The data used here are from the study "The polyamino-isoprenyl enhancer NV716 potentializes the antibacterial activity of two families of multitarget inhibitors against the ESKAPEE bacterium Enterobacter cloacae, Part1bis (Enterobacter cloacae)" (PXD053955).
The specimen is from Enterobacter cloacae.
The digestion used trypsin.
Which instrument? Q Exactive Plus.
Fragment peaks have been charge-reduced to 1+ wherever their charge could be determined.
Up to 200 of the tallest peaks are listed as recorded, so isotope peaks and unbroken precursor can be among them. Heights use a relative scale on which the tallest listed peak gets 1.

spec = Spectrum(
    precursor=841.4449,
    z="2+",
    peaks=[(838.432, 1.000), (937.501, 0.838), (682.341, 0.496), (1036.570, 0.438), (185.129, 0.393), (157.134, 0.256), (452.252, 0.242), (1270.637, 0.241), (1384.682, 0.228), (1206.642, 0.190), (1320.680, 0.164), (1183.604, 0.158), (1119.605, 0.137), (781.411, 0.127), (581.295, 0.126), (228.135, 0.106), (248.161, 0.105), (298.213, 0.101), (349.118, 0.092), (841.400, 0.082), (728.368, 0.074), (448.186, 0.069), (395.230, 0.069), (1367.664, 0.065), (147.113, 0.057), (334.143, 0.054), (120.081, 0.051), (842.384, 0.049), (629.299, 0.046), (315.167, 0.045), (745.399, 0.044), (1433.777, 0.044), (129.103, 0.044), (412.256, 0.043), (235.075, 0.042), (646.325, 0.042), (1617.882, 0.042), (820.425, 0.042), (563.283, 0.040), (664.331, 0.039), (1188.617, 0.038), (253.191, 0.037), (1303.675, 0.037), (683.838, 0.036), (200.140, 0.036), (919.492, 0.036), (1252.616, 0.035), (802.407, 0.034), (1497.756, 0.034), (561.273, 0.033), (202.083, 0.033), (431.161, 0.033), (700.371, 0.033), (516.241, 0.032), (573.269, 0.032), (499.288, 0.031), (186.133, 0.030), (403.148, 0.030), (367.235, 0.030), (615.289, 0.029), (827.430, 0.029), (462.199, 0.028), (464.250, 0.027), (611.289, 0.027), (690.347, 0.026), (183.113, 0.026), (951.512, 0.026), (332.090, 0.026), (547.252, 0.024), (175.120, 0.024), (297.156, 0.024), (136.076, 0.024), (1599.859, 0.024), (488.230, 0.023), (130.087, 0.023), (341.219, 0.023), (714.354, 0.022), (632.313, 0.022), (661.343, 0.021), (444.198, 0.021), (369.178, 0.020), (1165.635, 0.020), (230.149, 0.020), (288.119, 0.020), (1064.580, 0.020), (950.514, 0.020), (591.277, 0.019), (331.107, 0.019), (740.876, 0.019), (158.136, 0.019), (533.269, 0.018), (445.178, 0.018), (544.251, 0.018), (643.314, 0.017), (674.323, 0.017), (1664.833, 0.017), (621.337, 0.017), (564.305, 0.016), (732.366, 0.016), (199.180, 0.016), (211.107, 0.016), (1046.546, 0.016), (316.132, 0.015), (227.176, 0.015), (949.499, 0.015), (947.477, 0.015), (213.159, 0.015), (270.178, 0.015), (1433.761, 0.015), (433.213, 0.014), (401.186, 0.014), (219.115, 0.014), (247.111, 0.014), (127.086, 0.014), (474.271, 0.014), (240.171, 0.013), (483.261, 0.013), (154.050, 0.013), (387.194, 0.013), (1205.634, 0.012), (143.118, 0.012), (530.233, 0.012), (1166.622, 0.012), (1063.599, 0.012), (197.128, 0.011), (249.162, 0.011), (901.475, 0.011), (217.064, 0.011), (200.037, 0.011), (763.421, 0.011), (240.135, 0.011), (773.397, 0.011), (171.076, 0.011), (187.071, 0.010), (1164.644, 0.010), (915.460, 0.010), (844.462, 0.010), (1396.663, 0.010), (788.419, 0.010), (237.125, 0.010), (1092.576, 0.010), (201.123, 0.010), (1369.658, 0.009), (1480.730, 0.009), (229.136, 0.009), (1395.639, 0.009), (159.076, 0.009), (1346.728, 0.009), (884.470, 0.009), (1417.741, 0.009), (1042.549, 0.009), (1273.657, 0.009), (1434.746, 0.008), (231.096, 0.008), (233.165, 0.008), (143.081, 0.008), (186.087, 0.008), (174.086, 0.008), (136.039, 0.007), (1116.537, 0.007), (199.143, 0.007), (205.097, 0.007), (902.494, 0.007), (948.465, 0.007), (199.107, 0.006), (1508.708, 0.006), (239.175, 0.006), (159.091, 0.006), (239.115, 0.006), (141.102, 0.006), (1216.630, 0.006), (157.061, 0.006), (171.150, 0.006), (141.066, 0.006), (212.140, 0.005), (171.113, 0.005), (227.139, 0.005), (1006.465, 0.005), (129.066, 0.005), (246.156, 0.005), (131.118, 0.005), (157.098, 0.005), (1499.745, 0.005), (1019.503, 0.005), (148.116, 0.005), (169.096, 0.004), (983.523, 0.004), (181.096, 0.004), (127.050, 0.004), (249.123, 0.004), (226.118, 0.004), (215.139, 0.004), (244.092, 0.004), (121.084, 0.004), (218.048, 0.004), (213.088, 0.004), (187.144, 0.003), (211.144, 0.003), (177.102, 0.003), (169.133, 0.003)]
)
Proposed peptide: ALLNSM(ox)VVGVTEGFTK
Confidence: 0.99
PTMs: oxidation on M6
Precursor error: -0.2 ppm
Matched intensity: 79%
Cleavages seen: 14 of 15
Stretches of unproven order: A1-L2
Peak annotations: 120.08 imm F, 121.08 imm F+i, 129.10 y(1)-H2O, 130.09 y(1)-NH3, 147.11 y(1), 148.12 y(1)+i, 157.10 int. VG, 157.13 a(2), 158.14 a(2)+i, 159.08 int. EG-CO, 171.15 int. VV-CO, 174.09 int. NS-CO, 177.10 int. GF-CO, 183.11 int. VT-H2O, 185.13 b(2), 186.13 b(2)+i, 187.07 int. EG, 199.14 int. VV, 199.18 int. LL-CO, 200.14 int. LN-CO, 201.12 int. VT, 202.08 int. NS, 205.10 int. GF, 213.09 int. TE-H2O, 217.06 int. SM(ox)-H2O, 219.12 int. M(ox)V-CO, 227.18 int. LL, 228.14 int. LN, 229.14 int. LN+i, 230.15 y(2)-H2O, 231.10 int. TE, 235.08 int. SM(ox), 247.11 int. M(ox)V, 248.16 y(2), 249.12 int. FT, 249.16 y(2)+i, 288.12 int. TEG, 297.16 int. LNS-H2O, 298.21 b(3), 315.17 int. LNS, 316.13 int. SM(ox)V-H2O, 331.11 int. NSM(ox)-H2O, 334.14 int. SM(ox)V, 341.22 int. LLN, 349.12 int. NSM(ox), 395.23 y(3), 412.26 b(4), 433.21 int. SM(ox)VV, 448.19 int. NSM(ox)V, 452.25 y(4), 462.20 int. LNSM(ox), 499.29 b(5), 563.28 y(5)-H2O, 581.30 y(5), 629.30 b(6)-NH3, 646.33 b(6), 664.33 y(6)-H2O, 682.34 y(6), 683.84 y(13)-H2O²⁺, 728.37 b(7)-NH3, 740.88 y(14)-NH3²⁺, 745.40 b(7), 781.41 y(7), 820.43 y(8)-H2O, 827.43 b(8)-NH3, 838.43 y(8), 844.46 b(8), 901.48 b(9), 919.49 y(9)-H2O, 937.50 y(9), 983.52 b(10)-NH3, 1036.57 y(10), 1119.61 y(11)-CH4SO, 1183.60 y(11), 1206.64 y(12)-CH4SO, 1252.62 y(12)-H2O, 1270.64 y(12), 1320.68 y(13)-CH4SO, 1367.66 y(13)-NH3, 1384.68 y(13), 1433.76 y(14)-CH4SO, 1480.73 y(14)-NH3, 1497.76 y(14)